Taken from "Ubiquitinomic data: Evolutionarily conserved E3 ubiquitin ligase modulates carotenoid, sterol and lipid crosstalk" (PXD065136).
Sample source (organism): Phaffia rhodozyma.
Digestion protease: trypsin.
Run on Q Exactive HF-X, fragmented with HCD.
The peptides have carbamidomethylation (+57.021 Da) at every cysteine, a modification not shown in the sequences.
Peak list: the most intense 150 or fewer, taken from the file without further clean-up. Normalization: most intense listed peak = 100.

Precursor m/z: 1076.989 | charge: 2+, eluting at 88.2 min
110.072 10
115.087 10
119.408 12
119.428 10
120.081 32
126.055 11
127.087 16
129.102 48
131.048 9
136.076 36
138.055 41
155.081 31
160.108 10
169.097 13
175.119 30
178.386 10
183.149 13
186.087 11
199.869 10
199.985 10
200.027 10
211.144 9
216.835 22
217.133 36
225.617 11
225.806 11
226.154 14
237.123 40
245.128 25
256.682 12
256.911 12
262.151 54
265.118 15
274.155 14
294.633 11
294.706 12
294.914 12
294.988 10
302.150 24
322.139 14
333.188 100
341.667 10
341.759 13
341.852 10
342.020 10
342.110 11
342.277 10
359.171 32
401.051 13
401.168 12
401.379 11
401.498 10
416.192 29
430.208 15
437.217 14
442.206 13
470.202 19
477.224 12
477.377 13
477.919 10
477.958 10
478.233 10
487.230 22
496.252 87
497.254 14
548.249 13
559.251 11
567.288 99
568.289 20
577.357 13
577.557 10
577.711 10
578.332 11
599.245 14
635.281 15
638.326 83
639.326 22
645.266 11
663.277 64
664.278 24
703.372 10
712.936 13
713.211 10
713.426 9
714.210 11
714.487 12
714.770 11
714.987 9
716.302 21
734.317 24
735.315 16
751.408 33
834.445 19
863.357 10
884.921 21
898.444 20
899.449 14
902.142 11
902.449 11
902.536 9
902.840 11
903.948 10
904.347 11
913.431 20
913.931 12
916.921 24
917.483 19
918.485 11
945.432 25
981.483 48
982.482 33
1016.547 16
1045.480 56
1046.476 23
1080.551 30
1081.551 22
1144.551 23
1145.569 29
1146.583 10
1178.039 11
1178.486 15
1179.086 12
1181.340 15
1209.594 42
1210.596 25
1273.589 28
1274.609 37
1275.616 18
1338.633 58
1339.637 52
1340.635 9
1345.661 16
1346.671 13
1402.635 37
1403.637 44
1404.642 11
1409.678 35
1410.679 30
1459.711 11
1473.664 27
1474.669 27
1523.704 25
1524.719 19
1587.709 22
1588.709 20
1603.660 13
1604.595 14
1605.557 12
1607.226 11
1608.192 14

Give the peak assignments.
175.119 y1 +R | 262.151 y2 +S | 333.188 y3 +A | 496.252 y4 +Y | 567.288 y5 +A | 638.326 y6 +A | 751.408 y7 +L | 898.444 y8 +M[+15.9949] | 1045.480 y9 +M[+15.9949] | 1144.551 y10 +V | 1273.589 y11 +E | 1402.635 y12 +E | 1473.664 y13 +A | 1587.709 y14 +N | 265.118 b2 +TY | 322.139 b3 +G | 834.445 y8-CH4SO | 981.483 y9-CH4SO | 1080.551 y10-CH4SO | 1209.594 y11-CH4SO | 1338.633 y12-CH4SO | 1409.678 y13-CH4SO | 548.249 b5-H2O | 663.277 b6-NH3 | 734.317 b7-NH3 | 863.357 b8-NH3 | 237.123 a2 | 302.150 internal GPF | 359.171 internal PFN | 416.192 internal GPFN | 430.208 internal PFNA | 559.251 internal PFNAE | 120.081 Imm-F | 136.076 Imm-Y | 497.254 y4 iso1 | 568.289 y5 iso1 | 639.326 y6 iso1 | 664.278 b6-NH3 iso1 | 735.315 b7-NH3 iso1 | 899.449 y8 iso1 | 982.482 y9-CH4SO iso1 | 1046.476 y9 iso1 | 1081.551 y10-CH4SO iso1 | 1210.596 y11-CH4SO iso1 | 1339.637 y12-CH4SO iso1 | 1340.635 y12-CH4SO iso2 | 1403.637 y12 iso1 | 1404.642 y12 iso2 | 1410.679 y13-CH4SO iso1 | 1474.669 y13 iso1 | 1588.709 y14 iso1

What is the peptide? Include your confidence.
1. TYGPFNAEEVM[+15.9949]M[+15.9949]LAAYASR (very high, 99%)

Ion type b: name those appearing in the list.
b2 and b3.

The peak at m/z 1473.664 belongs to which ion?
The annotation at m/z 1473.664 is y13, which stands for the last 13 residues (AEEVMMLAAYASR), charge 1+.

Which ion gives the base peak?
The m/z 333.188 peak is y3, meaning the last 3 residues (ASR), charge 1+.

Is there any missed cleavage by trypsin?
Missed cleavages: none.